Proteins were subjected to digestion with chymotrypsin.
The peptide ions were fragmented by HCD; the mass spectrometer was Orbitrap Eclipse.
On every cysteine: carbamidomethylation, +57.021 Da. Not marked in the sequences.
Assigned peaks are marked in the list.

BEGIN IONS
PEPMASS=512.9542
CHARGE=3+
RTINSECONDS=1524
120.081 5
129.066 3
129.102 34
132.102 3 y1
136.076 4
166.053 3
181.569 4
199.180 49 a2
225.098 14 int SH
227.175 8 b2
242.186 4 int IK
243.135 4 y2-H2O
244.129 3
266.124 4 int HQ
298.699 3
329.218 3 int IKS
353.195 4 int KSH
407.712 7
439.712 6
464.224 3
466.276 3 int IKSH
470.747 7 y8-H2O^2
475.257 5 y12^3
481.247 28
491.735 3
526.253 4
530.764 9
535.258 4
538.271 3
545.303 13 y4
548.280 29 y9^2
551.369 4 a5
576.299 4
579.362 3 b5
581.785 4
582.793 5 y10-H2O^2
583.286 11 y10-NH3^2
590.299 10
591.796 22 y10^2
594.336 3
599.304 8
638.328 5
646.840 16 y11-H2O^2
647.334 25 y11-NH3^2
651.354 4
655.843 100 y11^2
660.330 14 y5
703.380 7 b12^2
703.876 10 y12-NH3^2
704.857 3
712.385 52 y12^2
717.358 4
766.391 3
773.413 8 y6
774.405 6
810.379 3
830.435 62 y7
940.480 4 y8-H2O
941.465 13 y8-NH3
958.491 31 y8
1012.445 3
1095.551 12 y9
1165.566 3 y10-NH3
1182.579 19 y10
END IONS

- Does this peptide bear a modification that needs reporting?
  None to report.

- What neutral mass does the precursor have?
  It is 1535.841 Da, since (m/z − 1.00728) × 3 gives that value.

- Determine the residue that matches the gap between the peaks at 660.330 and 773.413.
  They sit 113.083 apart, and that matches leucine or isoleucine (L/I) (residue mass 113.084).

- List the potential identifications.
  IIKSHQGLDRQEL
Match confidence: 0.99